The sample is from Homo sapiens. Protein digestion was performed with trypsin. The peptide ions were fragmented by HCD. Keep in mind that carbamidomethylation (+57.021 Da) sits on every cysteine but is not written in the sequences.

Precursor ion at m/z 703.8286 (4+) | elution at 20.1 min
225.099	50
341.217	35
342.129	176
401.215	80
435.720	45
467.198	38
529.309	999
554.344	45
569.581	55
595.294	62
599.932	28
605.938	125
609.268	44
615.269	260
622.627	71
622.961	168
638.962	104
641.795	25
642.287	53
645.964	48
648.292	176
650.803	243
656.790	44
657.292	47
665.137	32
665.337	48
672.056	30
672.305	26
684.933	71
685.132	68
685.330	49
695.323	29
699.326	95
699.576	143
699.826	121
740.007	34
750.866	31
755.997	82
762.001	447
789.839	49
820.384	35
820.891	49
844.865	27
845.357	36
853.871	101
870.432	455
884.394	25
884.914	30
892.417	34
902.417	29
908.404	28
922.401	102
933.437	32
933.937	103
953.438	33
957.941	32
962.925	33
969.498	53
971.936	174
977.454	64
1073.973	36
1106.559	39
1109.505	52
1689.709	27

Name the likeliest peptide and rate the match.
HSNQKPSETSTDEHQHVPEDPREK (prob. 99%)

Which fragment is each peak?
225.099: b2; 342.129: internal-PED; 435.720: y7 2+; 467.198: b4; 529.309: y4; 569.581: b15 3+; 595.294: b5; 615.269: b16 3+; 648.292: b17 3+; 656.790: b12 2+; 657.292: b12 2+ 13C; 699.326: parent-H2O 4+; 699.576: parent-NH3 4+; 699.826: parent-NH3 4+ 13C; 740.007: y19 3+; 750.866: y12 2+; 762.001: b20 3+; 789.839: b14 2+; 844.865: b15-H2O 2+; 845.357: b15-NH3 2+; 853.871: b15 2+; 870.432: y7; 892.417: y23 3+; 902.417: y15 2+; 922.401: b16 2+; 962.925: b17-H2O 2+; 969.498: y8; 971.936: b17 2+; 1106.559: y9; 1109.505: y19 2+; 1689.709: b15-NH3